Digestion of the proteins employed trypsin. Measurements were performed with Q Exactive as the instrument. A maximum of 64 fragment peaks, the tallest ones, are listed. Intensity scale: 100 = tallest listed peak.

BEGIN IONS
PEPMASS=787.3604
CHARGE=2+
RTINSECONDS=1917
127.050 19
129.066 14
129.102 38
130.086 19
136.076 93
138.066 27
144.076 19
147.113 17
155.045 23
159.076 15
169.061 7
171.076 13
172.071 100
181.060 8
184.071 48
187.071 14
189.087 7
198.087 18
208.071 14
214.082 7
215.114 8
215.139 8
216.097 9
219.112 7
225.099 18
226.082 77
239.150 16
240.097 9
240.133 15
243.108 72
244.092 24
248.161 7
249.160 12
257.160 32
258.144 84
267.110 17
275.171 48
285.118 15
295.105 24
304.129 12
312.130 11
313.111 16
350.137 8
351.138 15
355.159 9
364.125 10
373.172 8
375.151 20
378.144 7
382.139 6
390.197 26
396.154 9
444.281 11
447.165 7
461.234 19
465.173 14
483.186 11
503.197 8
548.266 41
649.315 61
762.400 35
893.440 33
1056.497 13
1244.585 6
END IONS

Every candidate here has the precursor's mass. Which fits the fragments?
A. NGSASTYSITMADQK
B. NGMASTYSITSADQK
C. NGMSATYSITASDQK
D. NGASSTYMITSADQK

D (NGASSTYMITSADQK). Matches (b and y ions) = 8 for A, 8 for B, 7 for C and 12 for D.

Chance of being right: 99%
Annotated peaks: 147.11 y1+ | 275.17 y2+ | 390.20 y3+ | 461.23 y4+ | 548.27 y5+ | 649.32 y6+ | 762.40 y7+ | 893.44 y8+ | 1056.50 y9+ | 1244.59 y11+ | 172.07 b2+ | 243.11 b3+ | 129.10 y1-H2O+ | 130.09 y1-NH3+ | 257.16 y2-H2O+ | 258.14 y2-NH3+ | 373.17 y3-NH3+ | 155.05 b2-NH3+ | 225.10 b3-H2O+ | 226.08 b3-NH3+ | 312.13 b4-H2O+ | 313.11 b4-NH3+ | 144.08 a2+ | 215.11 a3+ | 129.07 int. GA | 159.08 int. AS | 171.08 int. ST-H2O | 187.07 int. AD | 189.09 int. ST | 198.09 int. GAS-H2O | 215.14 int. IT | 216.10 int. GAS | 244.09 int. DQ | 375.15 int. TSAD | 136.08 imm Y